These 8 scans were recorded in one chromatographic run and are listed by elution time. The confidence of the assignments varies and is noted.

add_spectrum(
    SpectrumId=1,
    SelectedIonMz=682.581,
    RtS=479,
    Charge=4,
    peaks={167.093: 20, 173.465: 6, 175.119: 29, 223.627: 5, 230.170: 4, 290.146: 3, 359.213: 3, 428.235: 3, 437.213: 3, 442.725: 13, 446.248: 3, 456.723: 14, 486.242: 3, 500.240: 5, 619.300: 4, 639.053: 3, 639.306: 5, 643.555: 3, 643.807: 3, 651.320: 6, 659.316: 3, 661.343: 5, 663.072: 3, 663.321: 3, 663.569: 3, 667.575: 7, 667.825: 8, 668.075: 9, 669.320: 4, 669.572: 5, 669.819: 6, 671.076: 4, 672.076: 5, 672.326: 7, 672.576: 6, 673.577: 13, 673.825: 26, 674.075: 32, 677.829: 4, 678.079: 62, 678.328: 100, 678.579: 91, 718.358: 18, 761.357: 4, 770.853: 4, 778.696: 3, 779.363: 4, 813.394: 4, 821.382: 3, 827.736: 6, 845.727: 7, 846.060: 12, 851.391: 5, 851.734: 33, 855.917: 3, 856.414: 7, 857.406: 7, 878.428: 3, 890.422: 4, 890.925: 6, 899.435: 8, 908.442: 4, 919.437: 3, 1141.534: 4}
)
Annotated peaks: 175.12 = y1 +R, 290.15 = y2 +D, 223.63 = y3++ +R, 437.21 = y8++, 908.44 = y17++, 359.21 = b1 +(tmt)-E, 446.25 = b2 +S, 661.34 = b5 +SAG, 718.36 = b6 +G, 456.72 = b7++ +H(cam), 500.24 = b8++ +S, 779.36 = b13++, 651.32 = b17+++, 1141.53 = b21++, 761.36 = b21+++, 813.39 = b22+++ +R, 851.73 = b23+++ +D, 855.92 = y16-H2O++, 856.41 = y16-NH3++, 899.44 = y17-H2O++, 428.24 = b2-H2O, 770.85 = b13-NH3++, 919.44 = b16-NH3++, 678.08 = precursor-H2O++++, 678.33 = precursor-NH3++++, 230.17 = tag ion, 678.58 = precursor-NH3++++ 13C
Call: (tmt)-ESSAGGH(cam)SSNNSRPISPSAGDRDR [moderate]

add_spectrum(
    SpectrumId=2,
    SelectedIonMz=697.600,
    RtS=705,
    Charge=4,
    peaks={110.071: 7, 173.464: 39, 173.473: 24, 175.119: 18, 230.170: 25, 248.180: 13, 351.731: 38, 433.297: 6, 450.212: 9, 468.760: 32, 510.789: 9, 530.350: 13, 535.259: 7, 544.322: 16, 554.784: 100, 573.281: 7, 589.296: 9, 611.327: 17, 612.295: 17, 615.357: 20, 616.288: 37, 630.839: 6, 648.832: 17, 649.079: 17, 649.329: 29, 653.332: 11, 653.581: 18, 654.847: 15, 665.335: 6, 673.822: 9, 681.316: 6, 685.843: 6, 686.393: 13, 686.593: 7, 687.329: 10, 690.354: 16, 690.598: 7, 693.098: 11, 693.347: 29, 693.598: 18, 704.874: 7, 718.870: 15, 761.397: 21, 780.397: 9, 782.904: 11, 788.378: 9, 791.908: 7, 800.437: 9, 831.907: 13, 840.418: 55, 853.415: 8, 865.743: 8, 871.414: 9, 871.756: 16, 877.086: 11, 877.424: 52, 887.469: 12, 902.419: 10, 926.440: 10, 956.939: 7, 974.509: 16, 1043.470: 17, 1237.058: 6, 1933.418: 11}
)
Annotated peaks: 175.12 = y1 +R, 450.21 = y4 +MGS, 468.76 = y6++ +K(tmt)E, 554.78 = y8++ +GD, 612.30 = y9++ +N(deam), 1043.47 = y18++, 351.73 = b2++ +(tmt)-K(tmt)D, 510.79 = b6++, 611.33 = b8++ +SN, 654.85 = b9++ +S, 718.87 = b10++ +Q, 782.90 = b11++ +Q, 840.42 = b12++ +N(deam), 926.44 = b14++ +GD, 871.76 = b19+++, 831.91 = b12-NH3++, 693.10 = precursor-H2O++++, 693.35 = precursor-NH3++++, 230.17 = tag ion, 693.60 = precursor-NH3++++ 13C
Call: (tmt)-K(tmt)DSSGSSNSQQN(deam)GDK(tmt)EMGSR [very strong]

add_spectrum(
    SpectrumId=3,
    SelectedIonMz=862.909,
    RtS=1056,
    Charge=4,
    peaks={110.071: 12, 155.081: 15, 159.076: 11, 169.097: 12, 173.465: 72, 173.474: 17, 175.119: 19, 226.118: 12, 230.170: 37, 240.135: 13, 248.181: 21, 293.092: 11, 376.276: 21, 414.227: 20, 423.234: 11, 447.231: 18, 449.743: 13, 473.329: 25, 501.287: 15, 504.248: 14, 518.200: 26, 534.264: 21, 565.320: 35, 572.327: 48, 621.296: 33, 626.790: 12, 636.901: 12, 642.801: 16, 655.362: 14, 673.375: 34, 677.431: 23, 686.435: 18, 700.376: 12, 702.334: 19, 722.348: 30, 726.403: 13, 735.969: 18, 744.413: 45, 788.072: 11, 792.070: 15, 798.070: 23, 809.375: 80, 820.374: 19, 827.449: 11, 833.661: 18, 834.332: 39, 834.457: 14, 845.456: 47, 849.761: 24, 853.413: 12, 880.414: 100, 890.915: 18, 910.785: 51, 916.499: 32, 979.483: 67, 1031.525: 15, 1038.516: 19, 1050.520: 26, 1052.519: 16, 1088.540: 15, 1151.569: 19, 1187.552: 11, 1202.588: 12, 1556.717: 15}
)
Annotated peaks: 175.12 = y1 +R, 447.23 = y4 +SAN, 534.26 = y5 +S, 621.30 = y6 +S, 722.35 = y7 +T, 809.38 = y8 +S, 880.41 = y9 +A, 979.48 = y10 +V, 1050.52 = y11 +A, 1151.57 = y12 +T, 1556.72 = y17, 501.29 = b3 +(tmt)-EAA, 572.33 = b4 +A, 673.38 = b5 +T, 744.41 = b6 +A, 845.46 = b7 +T, 916.50 = b8 +A, 1031.53 = b9 +N(deam), 1088.54 = b10 +G, 1202.59 = b11 +N, 655.36 = b5-H2O, 726.40 = b6-H2O, 827.45 = b7-H2O, 159.08 = int AS, 230.17 = tag ion
Call: (tmt)-EAAATATAN(deam)GNNSTTSSISSGSSTAVASTSSSANR [strong]

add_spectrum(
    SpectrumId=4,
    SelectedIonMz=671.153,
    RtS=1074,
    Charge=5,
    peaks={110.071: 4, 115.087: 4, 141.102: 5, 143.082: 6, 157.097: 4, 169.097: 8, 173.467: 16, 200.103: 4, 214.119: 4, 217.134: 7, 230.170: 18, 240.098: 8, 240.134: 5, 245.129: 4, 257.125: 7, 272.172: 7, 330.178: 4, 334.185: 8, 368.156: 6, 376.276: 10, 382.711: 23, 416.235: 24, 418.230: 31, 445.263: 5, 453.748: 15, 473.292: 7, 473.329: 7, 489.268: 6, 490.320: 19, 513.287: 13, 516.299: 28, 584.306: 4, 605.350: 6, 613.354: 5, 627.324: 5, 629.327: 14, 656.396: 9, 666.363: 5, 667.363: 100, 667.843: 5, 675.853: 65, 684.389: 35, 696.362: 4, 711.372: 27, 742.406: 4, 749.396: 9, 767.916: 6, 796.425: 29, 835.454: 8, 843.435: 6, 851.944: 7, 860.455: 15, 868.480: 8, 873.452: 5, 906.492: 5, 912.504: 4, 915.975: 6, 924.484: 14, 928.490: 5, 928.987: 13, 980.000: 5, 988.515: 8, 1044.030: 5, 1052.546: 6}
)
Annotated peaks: 376.28 = y1 +K(tmt), 490.32 = y3 +GG, 605.35 = y4 +N(deam), 742.41 = y5 +H, 627.32 = y9++, 675.85 = y10++ +P, 711.37 = y11++ +A, 767.92 = y12++ +L, 796.43 = y13++ +G, 860.46 = y14++ +Q, 924.48 = y15++ +Q, 988.52 = y16++ +Q, 1052.55 = y17++ +Q, 416.24 = b2 +(tmt)-DA, 513.29 = b3 +P, 667.36 = b5 +PG, 835.45 = b7 +PA, 906.49 = b8 +A, 473.29 = y3-NH3, 851.94 = y14-NH3++, 915.98 = y15-NH3++, 980.00 = y16-NH3++, 1044.03 = y17-NH3++, 115.09 = int AA-CO, 141.10 = int AP-CO, 143.08 = int AA, 169.10 = int AP, 200.10 = int AQ, 214.12 = int AAA, 240.13 = int PAA, 257.13 = int QQ, 110.07 = Imm-H, 230.17 = tag ion
Call: (tmt)-DAPPGPAAAAAQQQQQGLAPPREEHN(deam)GGK(tmt) selected as M+1 [strong]

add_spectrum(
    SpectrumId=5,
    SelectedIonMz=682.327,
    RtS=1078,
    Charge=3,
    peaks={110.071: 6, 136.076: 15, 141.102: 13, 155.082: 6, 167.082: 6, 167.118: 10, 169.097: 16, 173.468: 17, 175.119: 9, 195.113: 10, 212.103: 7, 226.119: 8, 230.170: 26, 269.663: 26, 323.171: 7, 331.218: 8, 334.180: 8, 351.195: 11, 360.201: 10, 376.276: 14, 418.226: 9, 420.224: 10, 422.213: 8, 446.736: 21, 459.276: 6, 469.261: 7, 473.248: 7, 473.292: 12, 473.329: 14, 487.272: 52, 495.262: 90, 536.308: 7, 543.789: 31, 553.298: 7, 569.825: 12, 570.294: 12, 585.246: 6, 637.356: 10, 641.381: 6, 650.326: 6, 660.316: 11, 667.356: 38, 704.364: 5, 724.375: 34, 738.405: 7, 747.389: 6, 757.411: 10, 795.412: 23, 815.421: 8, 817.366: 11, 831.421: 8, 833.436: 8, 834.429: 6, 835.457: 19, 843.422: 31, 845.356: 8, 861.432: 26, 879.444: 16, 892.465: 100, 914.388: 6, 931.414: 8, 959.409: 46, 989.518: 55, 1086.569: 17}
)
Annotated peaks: 175.12 = y1 +R, 473.25 = y4 +PSN, 570.29 = y5 +P, 667.36 = y6 +P, 334.18 = y6++, 724.38 = y7 +G, 795.41 = y8 +A, 892.47 = y9 +P, 446.74 = y9++, 989.52 = y10 +P, 495.26 = y10++, 1086.57 = y11 +P, 543.79 = y11++, 331.22 = b1 +(tmt)-T, 585.25 = b3 +SS(ph), 959.41 = b6 +PYN, 650.33 = y6-NH3, 487.27 = b3-H3PO4, 747.39 = b5-H3PO4, 861.43 = b6-H3PO4, 931.41 = a6, 141.10 = int PA-CO, 155.08 = int GP, 167.12 = int PP-CO, 169.10 = int PA, 195.11 = int PP, 212.10 = int NP, 226.12 = int PAG, 323.17 = int PPAG, 420.22 = int PPPAG, 136.08 = Imm-Y, 230.17 = tag ion
Call: (tmt)-TSS(ph)PYNPPPAGPPPSNR [moderate]; alternatively (tmt)-TS(ph)SPYNPPPAGPPPSNR [very weak]
The peaks do not settle the modification site.

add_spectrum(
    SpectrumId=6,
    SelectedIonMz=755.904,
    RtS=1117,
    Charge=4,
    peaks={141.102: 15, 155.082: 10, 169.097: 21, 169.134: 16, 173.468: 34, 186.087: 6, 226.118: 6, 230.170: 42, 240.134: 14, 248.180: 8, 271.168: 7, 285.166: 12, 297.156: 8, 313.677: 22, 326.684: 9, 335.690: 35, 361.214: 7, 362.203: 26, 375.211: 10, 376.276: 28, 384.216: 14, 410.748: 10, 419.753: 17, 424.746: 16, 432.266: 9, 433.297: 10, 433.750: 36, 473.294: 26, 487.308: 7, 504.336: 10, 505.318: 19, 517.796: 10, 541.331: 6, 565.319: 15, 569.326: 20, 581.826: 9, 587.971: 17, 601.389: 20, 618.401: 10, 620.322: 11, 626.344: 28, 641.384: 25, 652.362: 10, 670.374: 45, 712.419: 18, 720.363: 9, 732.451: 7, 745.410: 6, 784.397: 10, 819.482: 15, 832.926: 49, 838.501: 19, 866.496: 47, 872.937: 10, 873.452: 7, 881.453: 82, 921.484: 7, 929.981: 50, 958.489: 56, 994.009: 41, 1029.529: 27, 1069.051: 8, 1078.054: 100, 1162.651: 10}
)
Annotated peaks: no assignments
Call: not identified

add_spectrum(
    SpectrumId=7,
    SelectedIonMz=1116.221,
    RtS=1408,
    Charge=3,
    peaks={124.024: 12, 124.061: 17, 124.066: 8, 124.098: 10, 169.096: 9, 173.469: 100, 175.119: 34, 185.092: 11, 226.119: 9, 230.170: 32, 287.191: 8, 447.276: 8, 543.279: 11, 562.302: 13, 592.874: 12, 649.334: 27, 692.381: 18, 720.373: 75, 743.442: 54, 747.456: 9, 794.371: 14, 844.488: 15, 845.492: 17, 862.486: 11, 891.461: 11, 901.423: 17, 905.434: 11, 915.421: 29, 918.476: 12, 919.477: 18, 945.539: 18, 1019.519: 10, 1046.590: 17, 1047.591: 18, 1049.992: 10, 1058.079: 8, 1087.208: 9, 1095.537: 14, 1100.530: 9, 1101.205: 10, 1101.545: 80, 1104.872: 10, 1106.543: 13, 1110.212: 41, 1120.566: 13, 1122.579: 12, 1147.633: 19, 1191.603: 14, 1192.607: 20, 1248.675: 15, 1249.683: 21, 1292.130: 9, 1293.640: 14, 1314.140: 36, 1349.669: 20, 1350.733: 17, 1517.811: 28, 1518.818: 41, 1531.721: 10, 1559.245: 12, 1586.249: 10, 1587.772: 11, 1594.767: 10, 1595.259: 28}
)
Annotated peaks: 175.12 = y1 +R, 743.44 = y7, 844.49 = y8 +T, 945.54 = y9 +T, 1046.59 = y10 +T, 1147.63 = y11 +T, 1248.68 = y12 +T, 1517.81 = y15 +PAT, 1314.14 = y26++, 287.19 = b1 +(tmt)-G, 562.30 = b4 +STS, 649.33 = b5 +S, 720.37 = b6 +A, 918.48 = b8 +PT, 1019.52 = b9 +T, 1120.57 = b10 +T, 1191.60 = b11 +A, 1349.67 = b13 +TG, 447.28 = a3, 692.38 = a6, 1110.21 = precursor-H2O+++, 230.17 = tag ion, 845.49 = y8 13C, 1047.59 = y10 13C, 1192.61 = b11 13C, 1249.68 = y12 13C, 1518.82 = y15 13C
Call: (tmt)-GSTSSAPTTTATGSENQPATTTTTTPSLASLR with a sodium ion in place of a proton (+21.982 Da) (unlocalised) [strong]

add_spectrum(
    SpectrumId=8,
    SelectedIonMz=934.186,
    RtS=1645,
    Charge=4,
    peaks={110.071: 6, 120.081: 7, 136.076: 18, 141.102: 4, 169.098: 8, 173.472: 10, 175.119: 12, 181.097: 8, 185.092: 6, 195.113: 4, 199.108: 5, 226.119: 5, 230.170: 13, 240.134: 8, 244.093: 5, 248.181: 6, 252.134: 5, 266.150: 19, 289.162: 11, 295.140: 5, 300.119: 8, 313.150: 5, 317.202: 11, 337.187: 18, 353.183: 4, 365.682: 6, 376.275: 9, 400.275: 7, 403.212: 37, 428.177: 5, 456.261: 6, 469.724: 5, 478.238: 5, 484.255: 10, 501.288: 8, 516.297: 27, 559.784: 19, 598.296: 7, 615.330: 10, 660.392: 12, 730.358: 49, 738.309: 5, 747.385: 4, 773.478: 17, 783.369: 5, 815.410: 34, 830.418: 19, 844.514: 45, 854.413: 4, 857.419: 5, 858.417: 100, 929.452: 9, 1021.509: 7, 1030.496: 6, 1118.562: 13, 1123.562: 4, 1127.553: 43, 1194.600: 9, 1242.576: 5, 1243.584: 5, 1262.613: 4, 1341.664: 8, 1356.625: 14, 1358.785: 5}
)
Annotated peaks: 175.12 = y1 +R, 403.21 = y3 +PM, 516.30 = y4 +I, 815.41 = y7 +PSD, 929.45 = y8 +N, 1030.50 = y9 +T, 1127.55 = y10 +P, 1242.58 = y11 +D, 1356.63 = y12 +N, 317.20 = b1 +(tmt)-S, 501.29 = b3 +PS, 615.33 = b4 +N, 730.36 = b5 +D, 858.42 = b6 +Q, 1123.56 = b9 +PPA, 1194.60 = b10 +A, 1341.66 = b11 +F, 830.42 = a6, 141.10 = int PA-CO, 169.10 = int PA, 181.10 = int PT-H2O, 185.09 = int PS, 195.11 = int PP, 199.11 = int PT, 226.12 = int QP, 240.13 = int PAA, 244.09 = int DQ, 266.15 = int PPA, 295.14 = int PTN-H2O, 300.12 = int PSD, 313.15 = int PTN, 337.19 = int PPAA, 428.18 = int PSDQ, 484.26 = int PPAAF, 120.08 = Imm-F, 136.08 = Imm-Y, 230.17 = tag ion, 1243.58 = y11 13C
Call: (tmt)-SPSNDQPPAAFPSDQGSTTYVNDPTNPSDIPMR selected as M+1 [strong]; alternatively (tmt)-SPSNDQPPAAFPSDQ(deam)GSTTYVNDPTNPSDIPMR [very weak]
A deamidated peptide is hard to tell from a heavier isotope of the unmodified one.

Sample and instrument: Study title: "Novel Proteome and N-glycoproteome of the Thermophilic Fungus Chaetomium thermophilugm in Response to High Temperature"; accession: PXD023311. This one is from Thermochaetoides thermophila. Proteolytic enzyme: trypsin. Tandem mass spectra were obtained on Q Exactive Plus by means of HCD fragmentation.